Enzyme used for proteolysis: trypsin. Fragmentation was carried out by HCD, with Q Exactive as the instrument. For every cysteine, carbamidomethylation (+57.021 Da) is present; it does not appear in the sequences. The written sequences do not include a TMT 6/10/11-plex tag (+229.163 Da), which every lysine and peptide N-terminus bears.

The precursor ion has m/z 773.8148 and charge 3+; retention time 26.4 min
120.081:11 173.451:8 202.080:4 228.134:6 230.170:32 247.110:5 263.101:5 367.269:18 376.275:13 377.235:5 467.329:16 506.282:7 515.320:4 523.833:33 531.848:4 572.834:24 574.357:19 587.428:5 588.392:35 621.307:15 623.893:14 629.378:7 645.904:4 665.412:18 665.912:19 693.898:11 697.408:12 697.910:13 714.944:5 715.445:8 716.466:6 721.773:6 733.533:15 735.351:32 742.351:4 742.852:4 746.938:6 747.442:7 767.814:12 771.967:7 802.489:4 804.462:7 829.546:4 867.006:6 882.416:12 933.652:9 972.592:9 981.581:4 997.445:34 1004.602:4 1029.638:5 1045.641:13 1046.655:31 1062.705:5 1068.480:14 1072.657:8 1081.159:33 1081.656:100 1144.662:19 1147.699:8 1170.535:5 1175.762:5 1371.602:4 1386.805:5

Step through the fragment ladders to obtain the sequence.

The precursor has m/z 773.8148 and charge 3+, which gives a neutral mass of 2318.423 Da.

y series, C-terminal residue first, counted from water plus a proton (19.018):
y1 376.275: +357.257 = K(+229.16)
y2 733.533: +357.258 = K(+229.16)
y4 933.652: +200.119 = perhaps L/I + S, or T + V (order unknown)
y5 1062.705: +129.053 = E
Gap from the last y ion to MH+: 1256.72 = an open gap

b ladder as read from the N-terminus, with a proton (1.007) as the base:
b1 587.428: +586.421 = K(+229.16) with the terminal +229.16
b2 716.466: +129.038 = E
b3 829.546: +113.080 = L/I
b5 1029.638: +200.092 = perhaps A + E (order unknown)
b6 1144.662: +115.024 = D
b8 1386.805: +242.143 = perhaps E + L/I (order unknown)

Joining the ladders at b 1144.662 and y 1062.705: 113.07 = L/I

Result: KEL<200.092>DLE<200.119>KK, incomplete where a mass is shown. Any L could be I.

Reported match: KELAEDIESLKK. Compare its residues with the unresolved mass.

AE weighs 200.080, for the gap of 200.092.
SL weighs 200.116, for the gap of 200.119.
Calculated mass 2318.423 Da; observed 2318.423 Da.

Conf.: secure, 99%
Matched peaks:
whole tag: 230.170
y2²⁺: 367.269
y1: 376.275
y4²⁺: 467.329
b5²⁺: 515.320
y5²⁺: 531.848
b6²⁺: 572.834
b1: 587.428
y6²⁺: 588.392
b7²⁺: 629.378
y7²⁺: 645.904
b8²⁺: 693.898
b2: 716.466
y2: 733.533
precursor-H2O³⁺: 767.814
y10²⁺: 802.489
b3: 829.546
y11²⁺: 867.006
y4: 933.652
b11²⁺: 972.592
b5: 1029.638
y5: 1062.705
b6: 1144.662
y6: 1175.762
b8: 1386.805
Likely co-fragmented peptide: FEDNFDATSNLNVM(+15.99)VTPTDKK [z=4] - b2 506.282, b3 621.307, b4 735.351, b5 882.416, b6 997.445, y5 1046.655, b7 1068.480